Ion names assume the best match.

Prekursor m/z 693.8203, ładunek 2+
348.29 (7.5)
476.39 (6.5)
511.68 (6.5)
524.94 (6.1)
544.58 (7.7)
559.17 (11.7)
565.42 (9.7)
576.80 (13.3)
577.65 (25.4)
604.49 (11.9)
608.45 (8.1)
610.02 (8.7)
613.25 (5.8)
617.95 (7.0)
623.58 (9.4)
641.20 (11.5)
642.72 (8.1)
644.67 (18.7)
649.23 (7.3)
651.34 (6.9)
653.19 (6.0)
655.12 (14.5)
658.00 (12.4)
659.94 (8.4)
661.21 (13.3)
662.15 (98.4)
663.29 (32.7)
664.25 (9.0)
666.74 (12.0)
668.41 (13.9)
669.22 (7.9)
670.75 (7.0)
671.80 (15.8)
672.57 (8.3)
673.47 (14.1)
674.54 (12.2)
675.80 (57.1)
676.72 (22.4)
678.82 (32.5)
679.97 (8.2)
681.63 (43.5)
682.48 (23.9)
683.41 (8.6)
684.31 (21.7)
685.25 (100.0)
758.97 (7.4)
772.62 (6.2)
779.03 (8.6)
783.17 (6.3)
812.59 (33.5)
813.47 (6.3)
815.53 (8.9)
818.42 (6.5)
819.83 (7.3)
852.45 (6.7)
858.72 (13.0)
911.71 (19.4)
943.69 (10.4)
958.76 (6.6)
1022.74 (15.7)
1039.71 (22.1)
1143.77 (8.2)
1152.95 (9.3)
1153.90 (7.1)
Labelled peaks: 348.29 (b3+), 476.39 (b4+), 565.42 (y5-NH3+), 673.47 (b6-NH3+), 685.25 (precursor-H2O++), 812.59 (y7+), 813.47 (y7+ M+1), 911.71 (y8+), 1039.71 (y9+), 1143.77 (b10+), 1152.95 (y10+), 1153.90 (y10+ M+1)
Match: SM[Oxidation]IQVDDHSNPK
Estimated confidence: probable, 90%
Monoisotopic mass: 1385.6245 Da | Mass error: +1.1 ppm | Bonds covered: 5 of 11 | Measured neutral mass: 1385.626 Da | Stretches of unproven order: S1-M2, D6-N10, P11-K12

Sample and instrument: Source organism: Selaginella moellendorffii. Conditions of this sample: run type: fraction series; material: green tissue; extract: native protein extract, size exclusion chromatography; fraction: SEC fraction 20. The peptides result from digestion with trypsin. The measurements were made on Orbitrap Fusion Lumos. MS2 resolution: low (0.5 m/z tolerance).